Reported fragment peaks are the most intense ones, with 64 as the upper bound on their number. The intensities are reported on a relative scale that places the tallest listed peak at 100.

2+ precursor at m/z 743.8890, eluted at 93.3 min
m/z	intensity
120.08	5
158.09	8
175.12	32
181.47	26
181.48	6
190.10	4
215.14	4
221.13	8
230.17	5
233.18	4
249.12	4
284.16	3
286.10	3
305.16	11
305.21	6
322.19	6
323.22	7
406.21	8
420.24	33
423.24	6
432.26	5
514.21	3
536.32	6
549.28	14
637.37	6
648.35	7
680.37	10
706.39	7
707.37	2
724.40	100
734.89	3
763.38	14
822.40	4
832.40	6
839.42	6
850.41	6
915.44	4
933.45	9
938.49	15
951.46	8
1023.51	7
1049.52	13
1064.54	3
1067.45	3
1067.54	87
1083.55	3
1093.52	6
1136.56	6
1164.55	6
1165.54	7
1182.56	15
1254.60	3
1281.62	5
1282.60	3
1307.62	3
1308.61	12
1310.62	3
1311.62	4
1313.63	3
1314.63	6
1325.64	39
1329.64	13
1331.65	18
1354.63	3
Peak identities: 120.08 = F immonium | 158.09 = y1-NH3 | 175.12 = y1 | 215.14 = int. TL | 221.13 = int. TF-CO | 249.12 = int. TF | 305.16 = y2-NH3 | 305.21 = whole tag | 322.19 = y2 | 406.21 = y3-NH3 | 420.24 = b1 | 423.24 = y3 | 536.32 = y4 | 549.28 = b2 | 637.37 = y5 | 648.35 = b3 | 706.39 = y6-H2O | 707.37 = y6-NH3 | 724.40 = y6 | 734.89 = p-H2O²⁺ | 763.38 = b4 | 822.40 = y7-NH3 | 832.40 = b5-H2O | 839.42 = y7 | 850.41 = b5 | 933.45 = b6-H2O | 938.49 = y8 | 951.46 = b6 | 1049.52 = y9-H2O | 1064.54 = b7 | 1067.54 = y9
Leading candidate: [TMTpro]-N[Deamidated]EVDSTLTFR
Match confidence: 0.99
Modified residues: a TMTpro tag on the N-terminus and deamidation on N1; Chemical formula: C58[13C]7H104N14[15N]2O23; Theoretical neutral mass: 1485.7636 Da; Precursor mass error: -0.1 ppm; Intensity explained: 64%; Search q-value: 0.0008

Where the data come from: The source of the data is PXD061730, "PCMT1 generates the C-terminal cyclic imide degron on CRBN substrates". The study covers Homo sapiens and Mus musculus. Sample details: run type: fraction series; material: hippocampus; tmt channels: wild type and Crbn knockout mice (4 each); fraction: 10. Enzymatic digestion was performed using trypsin. Acquisition: HCD on Orbitrap Eclipse.